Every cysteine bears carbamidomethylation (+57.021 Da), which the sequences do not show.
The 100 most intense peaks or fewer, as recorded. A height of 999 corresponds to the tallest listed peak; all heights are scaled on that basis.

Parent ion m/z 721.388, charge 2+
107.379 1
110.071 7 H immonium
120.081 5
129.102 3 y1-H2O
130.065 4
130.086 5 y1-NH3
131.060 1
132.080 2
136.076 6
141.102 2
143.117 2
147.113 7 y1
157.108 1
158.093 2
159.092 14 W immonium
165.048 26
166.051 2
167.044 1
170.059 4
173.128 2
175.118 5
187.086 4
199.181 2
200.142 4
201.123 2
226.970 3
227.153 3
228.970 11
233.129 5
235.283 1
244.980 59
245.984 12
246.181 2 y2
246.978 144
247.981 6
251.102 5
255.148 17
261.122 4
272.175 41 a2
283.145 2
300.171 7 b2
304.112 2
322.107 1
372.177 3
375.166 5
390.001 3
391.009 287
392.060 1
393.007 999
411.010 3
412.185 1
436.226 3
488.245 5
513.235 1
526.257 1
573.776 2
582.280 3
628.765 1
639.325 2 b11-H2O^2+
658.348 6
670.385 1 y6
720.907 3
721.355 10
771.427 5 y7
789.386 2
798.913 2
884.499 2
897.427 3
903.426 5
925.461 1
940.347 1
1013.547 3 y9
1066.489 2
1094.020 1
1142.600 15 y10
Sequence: WIEELTSSHLVK (prob. 60%); or other (prob. 40%)
Measured neutral mass: 1440.761 Da

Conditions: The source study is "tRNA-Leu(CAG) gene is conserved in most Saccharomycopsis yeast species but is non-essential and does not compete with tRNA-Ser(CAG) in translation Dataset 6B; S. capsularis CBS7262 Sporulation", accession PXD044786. Sample source (organism): Saccharomycopsis capsularis. Conditions of this sample: strain: CBS7262; material: cells; treatment: sporulation conditions; medium: YM agar; time: 24 days at 25°C. Proteins were subjected to digestion with trypsin. The peptides were measured on Q Exactive. These are deconvoluted peaks, so an ion of higher charge, the precursor included, can appear at its 1+ m/z.